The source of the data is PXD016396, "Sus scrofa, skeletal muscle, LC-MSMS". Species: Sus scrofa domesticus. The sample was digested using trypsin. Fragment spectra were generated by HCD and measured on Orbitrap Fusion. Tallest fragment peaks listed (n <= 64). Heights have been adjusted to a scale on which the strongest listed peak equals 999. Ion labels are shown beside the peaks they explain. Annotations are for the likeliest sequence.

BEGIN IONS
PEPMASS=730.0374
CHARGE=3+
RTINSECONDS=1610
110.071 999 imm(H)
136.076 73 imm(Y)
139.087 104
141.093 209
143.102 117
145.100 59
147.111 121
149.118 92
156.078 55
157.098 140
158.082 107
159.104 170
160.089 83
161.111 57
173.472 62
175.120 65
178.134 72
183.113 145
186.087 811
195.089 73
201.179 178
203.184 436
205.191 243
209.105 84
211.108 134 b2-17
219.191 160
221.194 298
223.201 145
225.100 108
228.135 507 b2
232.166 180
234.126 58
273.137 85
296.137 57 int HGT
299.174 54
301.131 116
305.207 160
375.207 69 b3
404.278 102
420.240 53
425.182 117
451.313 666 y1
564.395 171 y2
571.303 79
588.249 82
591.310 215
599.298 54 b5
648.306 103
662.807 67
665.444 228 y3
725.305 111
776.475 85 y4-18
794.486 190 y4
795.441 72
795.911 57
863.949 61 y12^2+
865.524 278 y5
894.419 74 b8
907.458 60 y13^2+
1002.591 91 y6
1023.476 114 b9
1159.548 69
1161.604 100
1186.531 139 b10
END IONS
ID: LNFSHGTHEYHAETIK(+304.21)
Probability correct: 99%
Formula: C91[13C]7H146N27[15N]O29 | Error: -5.1 ppm | Share of listed intensity explained: 40% | Bond coverage: 12 of 15 | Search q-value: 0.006 | Protein: Pyruvate kinase (PKM, A0A0B8S031) | Residues: 74-89 | Taxon: Sus scrofa